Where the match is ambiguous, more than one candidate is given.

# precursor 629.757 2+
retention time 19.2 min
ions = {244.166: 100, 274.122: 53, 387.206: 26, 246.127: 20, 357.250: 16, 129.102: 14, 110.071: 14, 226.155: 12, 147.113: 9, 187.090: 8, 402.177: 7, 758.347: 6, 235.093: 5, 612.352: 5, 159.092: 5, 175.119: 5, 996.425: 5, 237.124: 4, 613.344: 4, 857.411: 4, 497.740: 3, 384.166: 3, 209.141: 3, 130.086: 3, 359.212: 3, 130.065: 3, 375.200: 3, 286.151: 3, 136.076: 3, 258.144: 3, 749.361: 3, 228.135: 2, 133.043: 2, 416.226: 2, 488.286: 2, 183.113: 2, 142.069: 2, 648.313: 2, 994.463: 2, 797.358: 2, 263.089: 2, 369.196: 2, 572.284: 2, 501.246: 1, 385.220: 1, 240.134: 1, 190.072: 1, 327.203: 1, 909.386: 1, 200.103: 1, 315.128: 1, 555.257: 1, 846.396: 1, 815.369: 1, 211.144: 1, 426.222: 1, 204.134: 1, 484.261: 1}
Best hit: MMSC[+57.0215]TC[+57.0215]LGNGK
Certainty: fairly confident
Molecular formula: C47H83N15O17S4
Cleavages seen: 8 of 10
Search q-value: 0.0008
Protein: Fibronectin (FN1, P02751)
Residues: 2364-2374
Species: Homo sapiens
Specificity: one end was not made by the enzyme
Annotated peaks:
129.102: y1-H2O+
130.086: y1-NH3+
133.043: C(cam) immonium
147.113: y1+
204.134: y2+
235.093: a2+
263.089: b2+
375.200: y4+
488.286: y5+
648.313: y6+
749.361: y7+
909.386: y8+
996.425: y9+

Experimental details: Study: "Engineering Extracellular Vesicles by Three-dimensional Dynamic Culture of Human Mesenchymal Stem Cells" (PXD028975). The biological material was derived from Homo sapiens. The study asks how growing human bone marrow mesenchymal stem cells as 3D aggregates under wave motion changes the yield, cargo and function of their extracellular vesicles compared with standard 2D culture. EV protein cargo from 2D and 3D cultures was profiled by proteomics in triplicate, with each sample split into high-pH fractions. Sample conditions: strain: primary bone marrow mesenchymal stem cells; material: extracellular vesicles from conditioned medium; treatment: 3D dynamic aggregate culture; medium: alpha-MEM with 10% EV-depleted fetal bovine serum; extract: PEG precipitation, S-trap digest, high pH reversed-phase fractionation. Protease used: trypsin. The experiment used Q Exactive HF as its mass spectrometer.